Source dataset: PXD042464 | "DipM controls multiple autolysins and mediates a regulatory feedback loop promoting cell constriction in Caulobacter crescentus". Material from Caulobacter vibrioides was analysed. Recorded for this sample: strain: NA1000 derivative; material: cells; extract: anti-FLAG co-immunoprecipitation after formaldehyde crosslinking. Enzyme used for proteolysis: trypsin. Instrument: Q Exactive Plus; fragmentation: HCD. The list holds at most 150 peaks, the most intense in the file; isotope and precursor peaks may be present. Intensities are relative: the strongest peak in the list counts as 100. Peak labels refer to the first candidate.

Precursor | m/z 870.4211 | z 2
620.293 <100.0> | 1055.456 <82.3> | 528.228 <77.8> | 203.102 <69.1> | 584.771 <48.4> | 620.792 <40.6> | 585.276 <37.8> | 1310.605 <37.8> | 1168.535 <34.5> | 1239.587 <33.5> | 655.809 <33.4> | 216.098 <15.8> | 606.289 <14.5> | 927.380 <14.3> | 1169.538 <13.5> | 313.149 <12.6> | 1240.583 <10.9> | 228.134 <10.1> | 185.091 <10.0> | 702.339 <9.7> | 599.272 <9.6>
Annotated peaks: 203.102 y2; 927.380 b10; 1055.456 b11; 528.228 b11++; 1168.535 b12; 584.771 b12++; 1239.587 b13; 620.293 b13++; 1310.605 b14; 655.809 b14++; 185.091 y2-H2O; 313.149 y4-H2O; 216.098 int GAS; 228.134 int AVG; 585.276 b12++ 13C; 620.792 b13++ 13C; 1169.538 b12 13C; 1240.583 b13 13C
Assignment: DADAAAGHFAQIAAVGASP 0.90
Calculated mass: 1738.8275 Da | Precursor mass error: +0.1 ppm | Intensity explained: 95% | Bonds covered: 6 of 18 | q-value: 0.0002 | Source protein: Soluble lytic murein transglycosylase SdpA (sdpA, A0A0H3C7P1) | Observed mass: 1738.828 Da